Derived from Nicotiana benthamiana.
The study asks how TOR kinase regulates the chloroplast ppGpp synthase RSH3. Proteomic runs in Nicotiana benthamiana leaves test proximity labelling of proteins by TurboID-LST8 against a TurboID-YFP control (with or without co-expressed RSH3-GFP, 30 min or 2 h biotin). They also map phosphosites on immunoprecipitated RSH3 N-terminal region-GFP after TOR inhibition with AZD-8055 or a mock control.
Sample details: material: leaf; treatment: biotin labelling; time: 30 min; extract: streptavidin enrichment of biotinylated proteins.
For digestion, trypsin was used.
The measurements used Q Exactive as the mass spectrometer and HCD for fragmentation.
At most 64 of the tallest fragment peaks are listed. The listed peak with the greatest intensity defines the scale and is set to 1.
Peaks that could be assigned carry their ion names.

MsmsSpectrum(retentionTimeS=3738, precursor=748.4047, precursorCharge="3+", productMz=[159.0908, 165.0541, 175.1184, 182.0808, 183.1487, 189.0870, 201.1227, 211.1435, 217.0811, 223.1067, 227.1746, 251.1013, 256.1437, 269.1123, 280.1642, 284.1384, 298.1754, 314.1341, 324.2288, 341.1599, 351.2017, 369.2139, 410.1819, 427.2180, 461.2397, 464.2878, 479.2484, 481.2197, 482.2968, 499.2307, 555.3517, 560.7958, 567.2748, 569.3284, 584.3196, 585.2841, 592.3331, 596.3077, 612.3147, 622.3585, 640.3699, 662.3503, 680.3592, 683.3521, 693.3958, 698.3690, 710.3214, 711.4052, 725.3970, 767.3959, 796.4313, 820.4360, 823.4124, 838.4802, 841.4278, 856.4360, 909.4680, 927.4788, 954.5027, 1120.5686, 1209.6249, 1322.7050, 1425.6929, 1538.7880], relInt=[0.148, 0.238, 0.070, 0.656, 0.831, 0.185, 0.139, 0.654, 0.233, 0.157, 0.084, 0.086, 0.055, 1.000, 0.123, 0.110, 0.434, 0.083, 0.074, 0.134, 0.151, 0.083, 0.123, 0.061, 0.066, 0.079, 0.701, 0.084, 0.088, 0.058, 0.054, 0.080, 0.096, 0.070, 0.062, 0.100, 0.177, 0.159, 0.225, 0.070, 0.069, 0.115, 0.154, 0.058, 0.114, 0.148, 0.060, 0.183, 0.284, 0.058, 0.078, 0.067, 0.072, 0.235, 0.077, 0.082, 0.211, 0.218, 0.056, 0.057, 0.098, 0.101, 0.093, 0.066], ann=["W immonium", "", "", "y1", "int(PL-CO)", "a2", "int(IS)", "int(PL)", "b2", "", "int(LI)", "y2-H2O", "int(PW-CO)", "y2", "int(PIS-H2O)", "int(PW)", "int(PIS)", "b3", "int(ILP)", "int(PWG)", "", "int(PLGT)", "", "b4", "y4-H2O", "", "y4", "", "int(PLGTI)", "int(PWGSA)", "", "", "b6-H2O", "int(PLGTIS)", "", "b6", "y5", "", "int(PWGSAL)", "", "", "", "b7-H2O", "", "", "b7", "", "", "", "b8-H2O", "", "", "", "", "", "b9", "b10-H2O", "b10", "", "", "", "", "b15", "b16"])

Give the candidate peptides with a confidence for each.
  SEPLGTISAAPWGSALILPISY 99%

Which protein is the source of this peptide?
Glycine cleavage system P protein (LOC104243601, A0A1U7YE93, Nicotiana sylvestris), residues 824 to 845 (other genes whose proteins hold it: 2).